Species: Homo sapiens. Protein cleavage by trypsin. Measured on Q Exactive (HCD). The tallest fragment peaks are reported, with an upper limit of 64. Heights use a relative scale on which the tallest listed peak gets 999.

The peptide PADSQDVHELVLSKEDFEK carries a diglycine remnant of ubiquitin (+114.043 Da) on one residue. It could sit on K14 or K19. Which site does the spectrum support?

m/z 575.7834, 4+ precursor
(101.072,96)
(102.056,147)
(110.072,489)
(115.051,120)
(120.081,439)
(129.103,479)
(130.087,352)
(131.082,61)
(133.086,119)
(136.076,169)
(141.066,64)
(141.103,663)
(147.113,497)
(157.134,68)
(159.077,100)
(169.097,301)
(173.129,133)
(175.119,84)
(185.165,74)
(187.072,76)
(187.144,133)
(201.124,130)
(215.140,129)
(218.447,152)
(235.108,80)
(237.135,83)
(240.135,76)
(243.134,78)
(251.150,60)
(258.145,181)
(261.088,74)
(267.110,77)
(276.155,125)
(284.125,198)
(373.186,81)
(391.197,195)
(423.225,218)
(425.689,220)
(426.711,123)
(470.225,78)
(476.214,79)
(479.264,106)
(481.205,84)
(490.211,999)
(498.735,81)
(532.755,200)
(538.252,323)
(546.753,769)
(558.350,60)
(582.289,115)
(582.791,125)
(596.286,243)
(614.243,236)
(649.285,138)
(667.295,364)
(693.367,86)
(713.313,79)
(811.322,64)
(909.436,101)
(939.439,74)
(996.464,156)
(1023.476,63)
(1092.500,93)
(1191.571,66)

The modification must be on K14, not on K19, to fit y1 at 147.113, y4 at 538.252 and y5 at 667.295. The answer is K14, corresponding to PADSQDVHELVLSK(gg)EDFEK.

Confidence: secure, 99%
Fragment ions: y1 at 147.113, y2 at 276.155, y3 at 423.225, y4 at 538.252, y5 at 667.295, y6 at 909.436, y7 at 996.464, y7^2 at 498.735, b2 at 169.097, b3 at 284.125, b6 at 614.243, b7 at 713.313, b8^2 at 425.689, b9^2 at 490.211, b10 at 1092.500, b10^2 at 546.753, b11 at 1191.571, b11^2 at 596.286, y1-18 at 129.103, y1-17 at 130.087, y2-18 at 258.145, y5-18 at 649.285, b5-18 at 481.205, a2 at 141.103, internal AD-28 at 159.077, internal LS-28 at 173.129, internal AD at 187.072, internal LS at 201.124, internal EL-28 at 215.140, internal VH at 237.135, internal EL at 243.134, internal HE at 267.110, internal VHEL at 479.264, imm(Q) at 101.072, imm(E) at 102.056, imm(H) at 110.072, imm(F) at 120.081